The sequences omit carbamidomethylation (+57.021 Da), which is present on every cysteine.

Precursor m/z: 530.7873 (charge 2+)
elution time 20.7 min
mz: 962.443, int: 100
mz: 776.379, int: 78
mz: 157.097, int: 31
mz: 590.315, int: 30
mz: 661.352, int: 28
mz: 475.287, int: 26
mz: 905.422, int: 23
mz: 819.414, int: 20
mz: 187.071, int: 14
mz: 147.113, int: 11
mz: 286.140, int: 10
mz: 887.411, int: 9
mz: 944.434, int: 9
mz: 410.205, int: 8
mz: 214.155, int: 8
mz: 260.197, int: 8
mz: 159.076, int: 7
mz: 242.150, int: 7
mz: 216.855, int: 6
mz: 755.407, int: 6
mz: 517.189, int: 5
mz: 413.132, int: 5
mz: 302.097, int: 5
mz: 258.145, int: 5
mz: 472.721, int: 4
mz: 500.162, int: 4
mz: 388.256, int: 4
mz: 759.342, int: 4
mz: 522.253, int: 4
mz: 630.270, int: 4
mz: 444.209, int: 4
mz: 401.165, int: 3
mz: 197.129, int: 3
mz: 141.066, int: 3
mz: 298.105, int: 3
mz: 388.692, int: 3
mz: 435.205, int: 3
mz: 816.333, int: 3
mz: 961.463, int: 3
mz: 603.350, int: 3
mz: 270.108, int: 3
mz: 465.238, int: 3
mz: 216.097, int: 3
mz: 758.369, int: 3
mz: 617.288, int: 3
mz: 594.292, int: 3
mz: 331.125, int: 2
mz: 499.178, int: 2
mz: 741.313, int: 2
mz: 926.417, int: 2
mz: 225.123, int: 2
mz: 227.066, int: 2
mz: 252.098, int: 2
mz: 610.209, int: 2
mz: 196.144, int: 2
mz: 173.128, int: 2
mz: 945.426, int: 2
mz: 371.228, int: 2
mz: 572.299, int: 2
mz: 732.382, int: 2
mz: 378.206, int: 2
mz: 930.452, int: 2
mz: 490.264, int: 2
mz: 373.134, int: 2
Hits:
* LQSEIQNTK, 85%
* other, 15%
Calculated monoisotopic mass: 1059.5560 Da | Matched intensity: 10% | Bond coverage: 5 of 8 | Protein's organism: Bos taurus
Identified fragments:
mz: 962.443, int: 100 ?
mz: 776.379, int: 78 ?
mz: 157.097, int: 31 ?
mz: 590.315, int: 30 ?
mz: 661.352, int: 28 ?
mz: 475.287, int: 26 ?
mz: 905.422, int: 23 ?
mz: 819.414, int: 20 y7
mz: 187.071, int: 14 ?
mz: 147.113, int: 11 y1
mz: 286.140, int: 10 ?
mz: 887.411, int: 9 ?
mz: 944.434, int: 9 ?
mz: 410.205, int: 8 ?
mz: 214.155, int: 8 a2
mz: 260.197, int: 8 ?
mz: 159.076, int: 7 ?
mz: 242.150, int: 7 b2
mz: 216.855, int: 6 ?
mz: 755.407, int: 6 ?
mz: 517.189, int: 5 ?
mz: 413.132, int: 5 ?
mz: 302.097, int: 5 ?
mz: 258.145, int: 5 ?
mz: 472.721, int: 4 ?
mz: 500.162, int: 4 ?
mz: 388.256, int: 4 ?
mz: 759.342, int: 4 ?
mz: 522.253, int: 4 ?
mz: 630.270, int: 4 ?
mz: 444.209, int: 4 ?
mz: 401.165, int: 3 ?
mz: 197.129, int: 3 ?
mz: 141.066, int: 3 ?
mz: 298.105, int: 3 ?
mz: 388.692, int: 3 ?
mz: 435.205, int: 3 ?
mz: 816.333, int: 3 ?
mz: 961.463, int: 3 ?
mz: 603.350, int: 3 y5
mz: 270.108, int: 3 ?
mz: 465.238, int: 3 y8-H2O++
mz: 216.097, int: 3 ?
mz: 758.369, int: 3 ?
mz: 617.288, int: 3 ?
mz: 594.292, int: 3 ?
mz: 331.125, int: 2 ?
mz: 499.178, int: 2 ?
mz: 741.313, int: 2 ?
mz: 926.417, int: 2 ?
mz: 225.123, int: 2 b2-NH3
mz: 227.066, int: 2 ?
mz: 252.098, int: 2 ?
mz: 610.209, int: 2 ?
mz: 196.144, int: 2 ?
mz: 173.128, int: 2 ?
mz: 945.426, int: 2 ?
mz: 371.228, int: 2 ?
mz: 572.299, int: 2 ?
mz: 732.382, int: 2 y6
mz: 378.206, int: 2 ?
mz: 930.452, int: 2 y8-NH3
mz: 490.264, int: 2 y4
mz: 373.134, int: 2 ?
Likely also present: VGENADSQIK/2 at m/z 530.77, with 157.097 b2 | 260.197 y2 | 286.140 b3 | 388.256 y3 | 475.287 y4 | 590.315 y5 | 661.352 y6 | 961.463 y9

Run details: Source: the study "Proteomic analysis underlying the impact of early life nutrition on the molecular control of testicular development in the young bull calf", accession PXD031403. Origin (species): Bos taurus. Experimental condition: material: testes parenchyma. Protease used: trypsin. Acquisition: HCD on Q Exactive.